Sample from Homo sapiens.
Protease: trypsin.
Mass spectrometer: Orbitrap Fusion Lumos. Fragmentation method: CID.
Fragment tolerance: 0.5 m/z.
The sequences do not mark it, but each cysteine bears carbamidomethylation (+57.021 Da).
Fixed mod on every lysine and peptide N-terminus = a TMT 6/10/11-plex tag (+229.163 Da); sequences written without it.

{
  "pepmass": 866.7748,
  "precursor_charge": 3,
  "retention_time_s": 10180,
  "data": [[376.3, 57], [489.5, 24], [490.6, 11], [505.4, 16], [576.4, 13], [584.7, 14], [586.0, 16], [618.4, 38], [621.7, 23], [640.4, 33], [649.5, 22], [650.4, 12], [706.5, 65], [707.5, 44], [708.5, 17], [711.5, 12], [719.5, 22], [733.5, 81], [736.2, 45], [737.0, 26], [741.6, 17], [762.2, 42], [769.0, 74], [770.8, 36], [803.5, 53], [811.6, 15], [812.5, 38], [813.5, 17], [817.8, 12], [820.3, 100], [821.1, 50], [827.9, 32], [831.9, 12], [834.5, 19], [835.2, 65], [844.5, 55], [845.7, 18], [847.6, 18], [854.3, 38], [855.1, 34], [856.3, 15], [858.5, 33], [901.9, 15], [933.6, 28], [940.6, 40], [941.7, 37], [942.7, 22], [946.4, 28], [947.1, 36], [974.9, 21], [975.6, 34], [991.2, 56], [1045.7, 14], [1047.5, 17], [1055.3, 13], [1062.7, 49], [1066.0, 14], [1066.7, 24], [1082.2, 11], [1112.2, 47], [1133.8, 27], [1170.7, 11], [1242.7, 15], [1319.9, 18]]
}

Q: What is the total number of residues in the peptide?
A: 17 residues long.

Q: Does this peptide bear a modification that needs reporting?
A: No modifications to list.

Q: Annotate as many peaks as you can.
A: 376.3 = y1 +K; 505.4 = y2 +E; 618.4 = y3 +L; 975.6 = y6 +IED; 1062.7 = y7 +S; 1133.8 = y8 +A; 1319.9 = y9 +W; 741.6 = b4; 640.4 = b8^2+; 769.0 = b10^2+ +WA; 812.5 = b11^2+ +S; 933.6 = b13^2+ +IE; 991.2 = b14^2+ +D; 1047.5 = b15^2+ +L; 1112.2 = b16^2+ +E; 733.5 = y4 or b9^2+

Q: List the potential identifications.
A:
  NFSYLHCQWASIEDLEK	0.99

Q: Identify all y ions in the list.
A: y1, y2, y3, y6, y7, y8 and y9.

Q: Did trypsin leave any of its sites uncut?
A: Missed sites: 0.

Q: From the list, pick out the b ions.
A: b4, b8, b10, b11, b13, b14, b15 and b16.

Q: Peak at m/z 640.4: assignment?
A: The peak at m/z 640.4 is the ion b8^2+, which here means the first 8 residues (NFSYLHCQ), charge 2+.